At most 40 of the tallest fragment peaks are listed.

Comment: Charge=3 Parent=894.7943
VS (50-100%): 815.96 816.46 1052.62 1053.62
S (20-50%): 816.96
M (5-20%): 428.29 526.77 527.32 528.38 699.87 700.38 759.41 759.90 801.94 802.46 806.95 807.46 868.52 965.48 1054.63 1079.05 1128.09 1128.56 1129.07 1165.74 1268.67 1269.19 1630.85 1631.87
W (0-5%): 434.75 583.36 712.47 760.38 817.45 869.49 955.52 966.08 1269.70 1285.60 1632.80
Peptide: DKGVQPMLDGVVDYLPSPEDVPAIK
ID confidence: very likely
PTMs: none | Molecular formula: C120H192N28O39S | Precursor mass error: -0.4 ppm | Cleavages seen: 8 of 24 | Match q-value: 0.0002 | Measured neutral mass: 2681.361 Da
Peak annotations: 428.29 [y(4)] | 434.75 [y(8)^2+] | 526.77 [y(10)^2+] | 527.32 [y(5)] | 583.36 [y(11)^2+] | 759.41 [b(14)^2+] | 806.95 [b(15)-18^2+] | 815.96 [b(15)^2+] | 868.52 [y(8)] | 869.49 [b(8)] | 955.52 [y(9)] | 1052.62 [y(10)] | 1053.62 [y(10) isotope] | 1128.09 [b(21)^2+] | 1165.74 [y(11)] | 1268.67 [b(24)^2+] | 1630.85 [b(15)] | 1631.87 [b(15) isotope]

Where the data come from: The study's record names Bifidobacterium longum subsp. infantis and Bifidobacterium longum subsp. infantis ATCC 15697 = JCM 1222 = DSM 20088. Mid-exponential cell pellets, PBS-washed, lysed in SDS and sonicated; S-Trap reduction, alkylation and trypsin digestion; ZipTip C18 cleanup; Easy-nLC 1000 nanoLC on Orbitrap Fusion, label-free, PEAKS search with 15N as a variable modification. Sample conditions: strain: ATCC 15697 (UMA 272); material: cells; medium: modified MRS with L-cysteine 0.03% only; time: mid-exponential phase. Enzyme used for proteolysis: trypsin. Data acquired on Orbitrap Fusion. Expect fragment mass errors of up to 0.5 m/z.